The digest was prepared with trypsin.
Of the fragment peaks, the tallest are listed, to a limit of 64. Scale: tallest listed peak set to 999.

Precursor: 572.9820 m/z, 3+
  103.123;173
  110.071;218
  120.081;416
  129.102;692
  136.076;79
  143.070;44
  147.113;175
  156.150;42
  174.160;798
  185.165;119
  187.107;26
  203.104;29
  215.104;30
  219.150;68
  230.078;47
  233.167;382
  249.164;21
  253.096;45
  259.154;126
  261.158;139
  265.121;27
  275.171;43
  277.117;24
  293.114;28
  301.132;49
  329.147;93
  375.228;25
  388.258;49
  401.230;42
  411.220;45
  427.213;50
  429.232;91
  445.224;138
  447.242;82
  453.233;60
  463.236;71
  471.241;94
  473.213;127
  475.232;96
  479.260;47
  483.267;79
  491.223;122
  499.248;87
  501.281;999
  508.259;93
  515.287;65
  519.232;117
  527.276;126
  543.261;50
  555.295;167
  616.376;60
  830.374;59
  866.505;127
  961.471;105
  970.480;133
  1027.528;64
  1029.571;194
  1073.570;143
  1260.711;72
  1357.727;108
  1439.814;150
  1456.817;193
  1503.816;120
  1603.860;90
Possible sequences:
- IFVDNVYHIEVLQK, very high
Mods: none; Calculated monoisotopic mass: 1715.9247 Da; Error: -0.3 ppm; Explained intensity: 37%; Residues whose order the peaks leave open: D4-V6, H8-I9, E10-V11
Peak assignments: [(110.07, "imm(H)"), (120.08, "imm(F)"), (129.10, "y1-H2O"), (136.08, "imm(Y)"), (147.11, "y1"), (233.17, "a2"), (261.16, "b2"), (275.17, "y2"), (329.15, "internal VDN"), (388.26, "y3"), (479.26, "internal HIEV"), (515.29, "y8 2+"), (616.38, "y5"), (866.51, "y7"), (970.48, "b8-H2O"), (1029.57, "y8"), (1357.73, "y11"), (1603.86, "y13")]